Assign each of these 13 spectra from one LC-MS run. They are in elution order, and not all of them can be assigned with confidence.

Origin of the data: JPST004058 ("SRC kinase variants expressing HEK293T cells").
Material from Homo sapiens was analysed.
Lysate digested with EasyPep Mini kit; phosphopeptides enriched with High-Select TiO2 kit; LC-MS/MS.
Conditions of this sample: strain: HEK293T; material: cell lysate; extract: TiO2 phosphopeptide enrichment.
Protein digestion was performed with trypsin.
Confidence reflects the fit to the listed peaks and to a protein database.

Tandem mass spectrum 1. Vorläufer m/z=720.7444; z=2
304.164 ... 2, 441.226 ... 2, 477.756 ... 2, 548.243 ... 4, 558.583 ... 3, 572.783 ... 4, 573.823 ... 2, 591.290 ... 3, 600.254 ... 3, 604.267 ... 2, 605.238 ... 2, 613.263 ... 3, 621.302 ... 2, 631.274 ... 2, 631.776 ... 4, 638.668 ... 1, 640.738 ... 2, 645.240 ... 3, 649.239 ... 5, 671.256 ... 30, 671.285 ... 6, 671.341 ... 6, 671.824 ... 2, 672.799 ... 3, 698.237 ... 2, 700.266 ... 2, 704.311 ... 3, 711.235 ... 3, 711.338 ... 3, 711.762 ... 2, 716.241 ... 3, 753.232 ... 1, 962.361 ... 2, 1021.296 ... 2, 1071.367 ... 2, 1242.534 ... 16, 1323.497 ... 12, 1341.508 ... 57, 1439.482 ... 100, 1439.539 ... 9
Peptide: no peptide assigned

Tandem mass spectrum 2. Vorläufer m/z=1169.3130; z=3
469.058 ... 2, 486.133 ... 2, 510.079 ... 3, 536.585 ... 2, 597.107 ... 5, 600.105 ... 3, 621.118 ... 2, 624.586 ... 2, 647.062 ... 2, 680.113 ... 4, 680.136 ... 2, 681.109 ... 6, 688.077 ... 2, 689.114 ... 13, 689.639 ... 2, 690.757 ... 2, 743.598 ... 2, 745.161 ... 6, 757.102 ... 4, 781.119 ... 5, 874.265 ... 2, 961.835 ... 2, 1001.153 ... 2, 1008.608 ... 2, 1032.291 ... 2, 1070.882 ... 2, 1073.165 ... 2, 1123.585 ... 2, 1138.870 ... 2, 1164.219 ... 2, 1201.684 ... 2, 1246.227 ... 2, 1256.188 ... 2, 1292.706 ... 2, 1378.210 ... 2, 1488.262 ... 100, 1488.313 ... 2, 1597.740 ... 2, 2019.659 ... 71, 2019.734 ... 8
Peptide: no reliable match

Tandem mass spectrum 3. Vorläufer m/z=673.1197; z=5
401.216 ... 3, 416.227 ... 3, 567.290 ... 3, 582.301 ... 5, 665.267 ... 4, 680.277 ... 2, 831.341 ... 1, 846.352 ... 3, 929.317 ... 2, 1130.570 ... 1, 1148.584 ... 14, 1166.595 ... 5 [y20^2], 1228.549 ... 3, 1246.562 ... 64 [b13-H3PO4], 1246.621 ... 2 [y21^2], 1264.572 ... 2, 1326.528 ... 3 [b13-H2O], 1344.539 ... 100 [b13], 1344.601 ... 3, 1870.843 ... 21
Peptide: AGPFS(ph)SSRC(cam)GASVPIPVPTQVQNY(ph)QRIER
Estimated confidence: 0.20
Close rivals: AGPFSS(ph)SRC(cam)GASVPIPVPTQVQNY(ph)QRIER (0.15); AGPFSSS(ph)RC(cam)GASVPIPVPTQVQNY(ph)QRIER (0.15)

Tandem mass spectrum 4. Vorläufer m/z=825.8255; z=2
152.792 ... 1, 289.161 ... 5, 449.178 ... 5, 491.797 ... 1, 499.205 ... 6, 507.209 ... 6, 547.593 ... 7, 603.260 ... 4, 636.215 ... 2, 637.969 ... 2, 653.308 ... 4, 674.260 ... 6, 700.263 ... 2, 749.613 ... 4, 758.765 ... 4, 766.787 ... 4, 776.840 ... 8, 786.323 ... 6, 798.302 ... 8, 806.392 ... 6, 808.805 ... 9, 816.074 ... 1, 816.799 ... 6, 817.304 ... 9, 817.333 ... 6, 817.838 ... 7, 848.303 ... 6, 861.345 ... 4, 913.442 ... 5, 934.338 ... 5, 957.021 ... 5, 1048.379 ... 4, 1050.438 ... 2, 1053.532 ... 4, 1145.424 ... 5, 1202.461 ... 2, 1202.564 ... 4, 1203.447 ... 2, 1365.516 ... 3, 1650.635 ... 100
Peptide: none found

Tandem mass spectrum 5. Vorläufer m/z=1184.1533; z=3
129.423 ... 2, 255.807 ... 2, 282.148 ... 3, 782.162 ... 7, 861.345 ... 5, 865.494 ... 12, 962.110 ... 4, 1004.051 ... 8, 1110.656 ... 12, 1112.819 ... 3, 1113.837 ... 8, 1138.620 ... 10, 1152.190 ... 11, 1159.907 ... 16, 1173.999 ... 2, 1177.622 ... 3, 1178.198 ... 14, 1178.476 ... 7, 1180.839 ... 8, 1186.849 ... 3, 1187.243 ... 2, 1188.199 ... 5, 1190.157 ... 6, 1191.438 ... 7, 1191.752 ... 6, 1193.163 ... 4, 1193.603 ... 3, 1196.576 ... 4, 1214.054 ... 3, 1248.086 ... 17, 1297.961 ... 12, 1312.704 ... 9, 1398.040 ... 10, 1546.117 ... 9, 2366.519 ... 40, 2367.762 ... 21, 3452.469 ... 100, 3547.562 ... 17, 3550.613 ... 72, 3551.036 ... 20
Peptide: no confident match

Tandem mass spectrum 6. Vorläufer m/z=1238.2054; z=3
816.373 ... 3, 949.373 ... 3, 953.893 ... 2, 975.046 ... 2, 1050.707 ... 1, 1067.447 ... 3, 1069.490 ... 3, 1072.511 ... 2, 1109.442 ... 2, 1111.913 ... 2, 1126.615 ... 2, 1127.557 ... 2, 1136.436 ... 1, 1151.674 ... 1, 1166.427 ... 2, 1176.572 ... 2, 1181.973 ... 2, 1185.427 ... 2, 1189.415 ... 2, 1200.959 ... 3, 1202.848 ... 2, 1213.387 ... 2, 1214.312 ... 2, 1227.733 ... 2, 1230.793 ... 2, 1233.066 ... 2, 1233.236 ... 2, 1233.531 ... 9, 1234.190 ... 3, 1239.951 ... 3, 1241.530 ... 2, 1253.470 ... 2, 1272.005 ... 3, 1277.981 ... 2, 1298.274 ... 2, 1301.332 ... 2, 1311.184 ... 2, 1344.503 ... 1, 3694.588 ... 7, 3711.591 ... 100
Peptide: not identified

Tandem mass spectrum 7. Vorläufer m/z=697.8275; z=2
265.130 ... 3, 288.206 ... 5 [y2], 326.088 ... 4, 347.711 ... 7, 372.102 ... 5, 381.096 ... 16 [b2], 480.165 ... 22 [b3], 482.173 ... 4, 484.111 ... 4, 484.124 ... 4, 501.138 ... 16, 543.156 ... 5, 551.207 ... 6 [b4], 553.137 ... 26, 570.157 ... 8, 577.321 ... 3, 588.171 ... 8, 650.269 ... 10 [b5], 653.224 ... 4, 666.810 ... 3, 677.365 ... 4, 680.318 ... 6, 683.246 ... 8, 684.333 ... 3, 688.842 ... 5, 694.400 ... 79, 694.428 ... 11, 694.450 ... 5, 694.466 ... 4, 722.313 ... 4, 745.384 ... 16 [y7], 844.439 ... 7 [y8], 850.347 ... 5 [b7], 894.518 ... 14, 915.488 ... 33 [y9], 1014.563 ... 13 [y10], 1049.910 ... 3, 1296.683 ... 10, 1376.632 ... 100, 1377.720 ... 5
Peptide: Y(ph)HVAVAEAGELR
Estimated confidence: 0.95
Close rivals: n/a
Modified residues: phosphorylation on Y1
Matched intensity: 26%
Backbone bonds with an ion: 6 of 11
From protein: Protein bicaudal D homolog 2 (BICD2, Q8TD16)

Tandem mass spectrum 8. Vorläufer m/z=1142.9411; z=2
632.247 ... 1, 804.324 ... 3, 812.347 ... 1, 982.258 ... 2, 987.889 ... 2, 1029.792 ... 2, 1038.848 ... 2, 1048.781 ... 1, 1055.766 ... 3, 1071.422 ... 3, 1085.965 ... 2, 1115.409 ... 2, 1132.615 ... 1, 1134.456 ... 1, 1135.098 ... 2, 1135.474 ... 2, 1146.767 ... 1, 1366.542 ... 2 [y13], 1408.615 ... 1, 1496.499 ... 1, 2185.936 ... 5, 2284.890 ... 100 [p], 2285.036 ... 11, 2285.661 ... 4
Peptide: MQEDRDGSC(cam)S(ph)TVGGVGYGDSK
Estimated confidence: 0.10
Close rivals: MQEDRDGSC(cam)STVGGVGY(ph)GDSK (0.10); MQEDRDGSC(cam)ST(ph)VGGVGYGDSK (0.10); MQEDRDGSC(cam)STVGGVGYGDS(ph)K (0.10)

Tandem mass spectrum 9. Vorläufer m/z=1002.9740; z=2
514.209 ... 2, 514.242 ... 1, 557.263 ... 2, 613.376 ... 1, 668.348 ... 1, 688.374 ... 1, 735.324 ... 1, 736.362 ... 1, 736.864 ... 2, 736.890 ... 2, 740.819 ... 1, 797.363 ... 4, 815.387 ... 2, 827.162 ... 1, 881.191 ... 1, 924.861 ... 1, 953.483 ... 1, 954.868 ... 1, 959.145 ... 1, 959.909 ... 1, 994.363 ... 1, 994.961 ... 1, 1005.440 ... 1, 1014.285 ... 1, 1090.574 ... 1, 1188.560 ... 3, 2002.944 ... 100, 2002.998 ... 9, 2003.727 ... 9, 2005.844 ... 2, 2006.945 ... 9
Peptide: no confident match

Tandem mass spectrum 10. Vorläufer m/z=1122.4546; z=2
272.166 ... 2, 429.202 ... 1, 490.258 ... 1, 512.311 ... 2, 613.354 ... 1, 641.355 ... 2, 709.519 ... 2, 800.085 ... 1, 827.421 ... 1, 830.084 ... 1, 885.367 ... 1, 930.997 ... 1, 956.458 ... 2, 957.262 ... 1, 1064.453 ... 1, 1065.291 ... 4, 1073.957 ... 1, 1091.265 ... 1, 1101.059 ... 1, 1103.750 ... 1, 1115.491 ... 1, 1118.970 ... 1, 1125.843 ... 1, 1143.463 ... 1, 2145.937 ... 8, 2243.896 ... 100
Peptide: none found

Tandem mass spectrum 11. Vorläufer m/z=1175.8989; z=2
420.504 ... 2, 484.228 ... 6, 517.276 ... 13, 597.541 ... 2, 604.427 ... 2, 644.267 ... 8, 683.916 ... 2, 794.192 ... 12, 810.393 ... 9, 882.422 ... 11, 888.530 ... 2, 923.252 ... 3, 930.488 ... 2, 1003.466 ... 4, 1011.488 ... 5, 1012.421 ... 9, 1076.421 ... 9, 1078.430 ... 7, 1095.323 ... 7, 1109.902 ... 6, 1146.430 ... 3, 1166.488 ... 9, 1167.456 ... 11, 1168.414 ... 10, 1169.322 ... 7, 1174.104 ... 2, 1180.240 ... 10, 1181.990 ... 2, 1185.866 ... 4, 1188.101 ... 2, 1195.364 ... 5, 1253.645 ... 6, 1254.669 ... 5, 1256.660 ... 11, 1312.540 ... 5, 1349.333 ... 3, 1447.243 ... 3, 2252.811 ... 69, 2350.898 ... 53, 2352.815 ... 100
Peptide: unidentified

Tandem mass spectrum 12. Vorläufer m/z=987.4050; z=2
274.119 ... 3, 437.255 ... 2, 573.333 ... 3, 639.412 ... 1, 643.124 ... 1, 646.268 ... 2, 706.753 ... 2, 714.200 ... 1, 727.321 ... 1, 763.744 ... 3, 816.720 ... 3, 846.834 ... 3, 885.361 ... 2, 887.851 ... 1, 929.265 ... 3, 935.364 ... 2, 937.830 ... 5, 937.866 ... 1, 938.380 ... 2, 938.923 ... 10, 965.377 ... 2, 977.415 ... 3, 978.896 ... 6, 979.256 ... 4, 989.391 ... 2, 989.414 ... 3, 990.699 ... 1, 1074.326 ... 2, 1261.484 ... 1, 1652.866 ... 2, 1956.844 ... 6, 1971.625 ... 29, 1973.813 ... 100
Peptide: none found

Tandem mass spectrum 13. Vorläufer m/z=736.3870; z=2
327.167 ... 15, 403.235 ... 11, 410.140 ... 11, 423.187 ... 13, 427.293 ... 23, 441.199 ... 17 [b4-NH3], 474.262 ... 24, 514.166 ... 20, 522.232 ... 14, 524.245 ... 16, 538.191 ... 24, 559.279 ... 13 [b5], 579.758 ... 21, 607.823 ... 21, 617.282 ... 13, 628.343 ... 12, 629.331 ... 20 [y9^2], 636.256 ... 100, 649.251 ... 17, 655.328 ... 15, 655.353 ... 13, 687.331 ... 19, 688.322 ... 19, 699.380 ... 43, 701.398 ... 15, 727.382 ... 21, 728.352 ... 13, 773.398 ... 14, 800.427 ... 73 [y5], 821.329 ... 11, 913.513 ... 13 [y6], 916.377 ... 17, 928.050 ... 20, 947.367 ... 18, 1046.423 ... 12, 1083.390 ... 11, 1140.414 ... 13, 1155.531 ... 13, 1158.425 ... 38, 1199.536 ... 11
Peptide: LTDQTLIY(ph)LRR
Estimated confidence: 0.65
Close rivals: n/a